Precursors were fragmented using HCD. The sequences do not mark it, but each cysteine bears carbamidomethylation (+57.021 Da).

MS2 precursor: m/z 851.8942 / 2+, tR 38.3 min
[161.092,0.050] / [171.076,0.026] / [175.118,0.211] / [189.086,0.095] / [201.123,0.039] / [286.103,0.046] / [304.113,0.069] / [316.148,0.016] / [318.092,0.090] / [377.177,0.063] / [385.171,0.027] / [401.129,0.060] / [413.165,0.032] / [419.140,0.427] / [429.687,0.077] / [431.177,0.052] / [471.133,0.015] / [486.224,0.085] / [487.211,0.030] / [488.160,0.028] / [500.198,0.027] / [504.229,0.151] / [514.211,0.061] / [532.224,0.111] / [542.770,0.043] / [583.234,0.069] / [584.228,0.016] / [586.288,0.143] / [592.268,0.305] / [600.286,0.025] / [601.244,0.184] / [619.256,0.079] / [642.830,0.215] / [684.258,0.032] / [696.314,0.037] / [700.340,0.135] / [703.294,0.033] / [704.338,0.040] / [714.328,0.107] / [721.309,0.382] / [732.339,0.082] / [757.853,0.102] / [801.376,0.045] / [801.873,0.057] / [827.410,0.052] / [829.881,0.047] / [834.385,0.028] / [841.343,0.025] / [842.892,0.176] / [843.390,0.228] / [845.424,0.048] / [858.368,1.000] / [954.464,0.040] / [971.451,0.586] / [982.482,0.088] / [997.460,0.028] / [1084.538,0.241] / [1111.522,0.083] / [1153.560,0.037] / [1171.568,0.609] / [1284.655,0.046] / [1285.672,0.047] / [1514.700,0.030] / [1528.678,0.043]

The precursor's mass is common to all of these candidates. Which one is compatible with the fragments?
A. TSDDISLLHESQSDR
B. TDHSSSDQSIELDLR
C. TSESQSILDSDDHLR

TSDDISLLHESQSDR, candidate A. Count of matched b and y ions: 28 for A, 3 for B and 6 for C.

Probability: 99%
Identified fragments: y7+ (858.368); y10+ (1171.568); y8+ (971.451); b4+ (419.140); y6+ (721.309); y5+ (592.268); y9+ (1084.538); parent-NH3++ (843.390); y11++ (642.830); y1+ (175.118); b6-H2O+ (601.244); parent-H2O++ (842.892); a5+ (504.229); y10++ (586.288); y12++ (700.340); b5+ (532.224); b7-H2O+ (714.328); y13++ (757.853); b2+ (189.086); internal SDD (318.092); b9+ (982.482); y8++ (486.224); b10+ (1111.522); b7+ (732.339); b6+ (619.256); y7++ (429.687); b3+ (304.113); y3+ (377.177); b5-H2O+ (514.211); b4-H2O+ (401.129); y14++ isotope (801.873); b8-H2O+ (827.410); internal SDDI (431.177); a2+ (161.092); b8+ (845.424); b3-H2O+ (286.103); y11+ (1284.655); y14++ (801.376); y9++ (542.770); b14+ (1528.678); internal IS (201.123); y10-H2O+ (1153.560); y6-H2O+ (703.294); y13+ (1514.700); b2-H2O+ (171.076); y7-NH3+ (841.343); internal DIS (316.148)